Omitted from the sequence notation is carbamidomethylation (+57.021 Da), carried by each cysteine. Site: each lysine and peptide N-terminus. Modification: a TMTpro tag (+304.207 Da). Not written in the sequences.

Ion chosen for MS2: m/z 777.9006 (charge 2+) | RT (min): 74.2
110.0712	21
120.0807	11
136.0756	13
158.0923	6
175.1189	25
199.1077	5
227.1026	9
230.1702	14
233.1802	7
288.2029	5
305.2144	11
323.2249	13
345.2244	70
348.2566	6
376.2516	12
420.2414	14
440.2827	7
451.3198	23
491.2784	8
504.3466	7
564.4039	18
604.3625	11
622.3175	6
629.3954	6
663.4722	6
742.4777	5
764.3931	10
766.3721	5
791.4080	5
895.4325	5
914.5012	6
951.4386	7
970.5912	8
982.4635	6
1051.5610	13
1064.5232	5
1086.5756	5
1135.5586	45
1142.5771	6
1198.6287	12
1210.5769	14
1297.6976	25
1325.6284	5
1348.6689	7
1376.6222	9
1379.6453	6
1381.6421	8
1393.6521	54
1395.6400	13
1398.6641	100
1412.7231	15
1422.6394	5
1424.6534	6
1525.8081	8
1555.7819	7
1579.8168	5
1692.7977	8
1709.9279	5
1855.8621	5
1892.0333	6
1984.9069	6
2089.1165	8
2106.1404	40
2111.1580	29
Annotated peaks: 345.2244 (y3) | 1135.5586 (y10) | 175.1189 (y1) | 1210.5769 (b8) | 420.2414 (b1) | 305.2144 (intact tag) | 604.3625 (b3) | 764.3931 (b4) | 491.2784 (b2) | 951.4386 (y8) | 982.4635 (b6) | 158.0923 (y1-NH3) | 791.4080 (y7) | 895.4325 (b5) | 1064.5232 (y9) | 288.2029 (y2)
Shortlist:
1. DAICMSLDGLR (confidence 0.99)
Formula: C58[13C]7H112N16[15N]2O21S2 | Monoisotopic mass: 1553.7866 Da | Precursor mass error: +0.0 ppm | Explained intensity: 28% | Bonds covered: 9 of 10 | Measured neutral mass: 1553.787 Da | Residues whose order the peaks leave open: L7-D8

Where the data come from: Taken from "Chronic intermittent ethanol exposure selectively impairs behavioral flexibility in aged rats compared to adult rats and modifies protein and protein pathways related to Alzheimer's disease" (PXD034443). The specimen is from Rattus norvegicus. Sample details: material: hippocampus; time: young adult (8 weeks old at start); tmt mix: ethanol gavage and water gavage rats; fraction: 24. Proteolysis was carried out with trypsin. The mass spectrometer was Q Exactive HF.